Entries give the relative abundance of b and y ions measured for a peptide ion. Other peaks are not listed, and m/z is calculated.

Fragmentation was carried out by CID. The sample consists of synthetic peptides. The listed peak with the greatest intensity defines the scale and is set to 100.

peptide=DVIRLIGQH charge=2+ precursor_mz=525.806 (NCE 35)
156.077  20 "y1"
215.103  3 "b2"
284.135  1 "y2"
284.166  1 "y5 2+"
299.190  1 "b5 2+"
328.187  1 "b3"
341.157  32 "y3"
362.217  3 "y6 2+"
384.242  1 "b7 2+"
418.759  16 "y7 2+"
448.272  1 "b8 2+"
454.241  10 "y4"
468.293  27 "y8 2+"
484.288  8 "b4"
567.325  6 "y5"
597.372  12 "b5"
710.456  64 "b6"
723.426  8 "y6"
767.477  13 "b7"
836.510  8 "y7"
895.536  100 "b8"
935.578  1 "y8"

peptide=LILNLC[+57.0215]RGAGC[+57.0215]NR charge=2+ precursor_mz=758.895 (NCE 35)
227.175  15 "b2"
289.162  7 "y2"
340.259  9 "b3"
395.690  6 "y7 2+"
442.263  2 "b7 2+"
449.193  7 "y3"
454.302  22 "b4"
506.214  39 "y4"
506.292  39 "b9 2+"
532.248  19 "y9 2+"
567.386  16 "b5"
577.251  22 "y5"
589.269  13 "y10 2+"
614.818  6 "b11 2+"
634.273  100 "y6"
645.811  20 "y11 2+"
671.840  11 "b12 2+"
702.353  15 "y12 2+"
727.417  54 "b6"
790.374  5 "y7"
883.518  49 "b7"
940.540  14 "b8"
950.404  5 "y8"
1011.577  37 "b9"
1063.488  1 "y9"
1068.598  10 "b10"
1177.531  1 "y10"
1228.629  12 "b11"
1290.615  2 "y11"
1342.672  36 "b12"

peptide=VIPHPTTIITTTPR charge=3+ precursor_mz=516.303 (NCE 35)
175.119  1 "y1"
187.113  1 "y3 2+"
213.160  11 "b2"
224.139  1 "b4 2+"
237.637  1 "y4 2+"
272.172  5 "y2"
288.161  10 "y5 2+"
310.213  1 "b3"
323.190  1 "b6 2+"
344.703  11 "y6 2+"
373.219  14 "y3"
401.245  2 "y7 2+"
430.255  11 "b8 2+"
447.271  1 "b4"
451.769  1 "y8 2+"
474.267  22 "y4"
486.797  49 "b9 2+"
502.293  1 "y9 2+"
537.321  18 "b10 2+"
544.324  1 "b5"
550.819  1 "y10 2+"
575.315  40 "y5"
587.845  4 "b11 2+"
619.349  1 "y11 2+"
638.369  4 "b12 2+"
645.372  1 "b6"
667.875  100 "y12 2+"
686.895  1 "b13 2+"
688.399  8 "y6"
724.417  1 "y13 2+"
746.420  2 "b7"
801.483  1 "y7"
859.504  18 "b8"
902.531  1 "y8"
972.588  6 "b9"
1073.635  1 "b10"
1100.631  1 "y10"

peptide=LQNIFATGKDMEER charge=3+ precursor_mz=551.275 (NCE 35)
175.119  1 "y1"
217.106  1 "y3 2+"
242.150  11 "b2"
304.162  4 "y2"
340.139  1 "y5 2+"
356.193  3 "b3"
404.187  1 "y6 2+"
432.698  2 "y7 2+"
433.204  2 "y3"
469.277  3 "b4"
487.277  1 "b9 2+"
564.245  1 "y4"
592.274  16 "y10 2+"
610.311  1 "b11 2+"
616.345  1 "b5"
648.816  8 "y11 2+"
674.832  2 "b12 2+"
679.272  2 "y5"
687.382  1 "b6"
705.838  100 "y12 2+"
739.353  1 "b13 2+"
769.867  12 "y13 2+"
788.430  1 "b7"
807.367  1 "y6"
845.452  1 "b8"
864.388  1 "y7"
965.436  1 "y8"
973.547  1 "b9"
1036.473  1 "y9"
1088.573  1 "b10"
1183.541  1 "y10"
1219.614  1 "b11"

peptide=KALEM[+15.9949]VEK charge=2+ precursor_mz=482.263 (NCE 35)
147.113  10 "y1"
200.139  5 "b2"
276.155  8 "y2"
295.154  6 "b5 2+"
313.223  4 "b3"
326.155  3 "y5 2+"
375.224  9 "y3"
382.697  5 "y6 2+"
409.210  5 "b7 2+"
442.266  82 "b4"
522.259  18 "y4"
589.301  8 "b5"
651.302  18 "y5"
688.370  12 "b6"
764.386  50 "y6"
817.412  41 "b7"
835.423  100 "y7"

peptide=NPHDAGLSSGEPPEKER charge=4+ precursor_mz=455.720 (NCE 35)
175.085  3 "b3 2+"
175.119  3 "y1"
212.103  5 "b2"
232.598  1 "b4 2+"
252.473  1 "y6 3+"
268.117  1 "b5 2+"
281.153  1 "y4 2+"
296.627  3 "b6 2+"
304.162  1 "y2"
314.494  1 "y8 3+"
329.680  1 "y5 2+"
343.505  14 "y9 3+"
349.162  1 "b3"
353.169  77 "b7 2+"
372.516  100 "y10 3+"
378.206  58 "y6 2+"
396.685  37 "b8 2+"
410.210  7 "y11 3+"
429.218  3 "y12 3+"
432.257  6 "y3"
440.201  23 "b9 2+"
442.727  35 "y7 2+"
452.897  1 "y13 3+"
464.189  2 "b4"
468.712  1 "b10 2+"
471.238  73 "y8 2+"
491.239  1 "y14 3+"
506.239  2 "b15 3+"
514.754  67 "y9 2+"
533.233  1 "b11 2+"
535.226  2 "b5"
536.925  8 "y15 3+"
549.253  7 "b16 3+"
558.270  95 "y10 2+"
561.299  2 "y4"
569.276  6 "y16 3+"
592.247  15 "b6"
614.812  2 "y11 2+"
630.286  1 "b13 2+"
643.323  1 "y12 2+"
658.352  1 "y5"
705.331  32 "b7"
736.355  1 "y14 2+"
755.405  2 "y6"
792.363  3 "b8"
823.376  1 "b16 2+"
879.396  1 "b9"
884.447  1 "y7"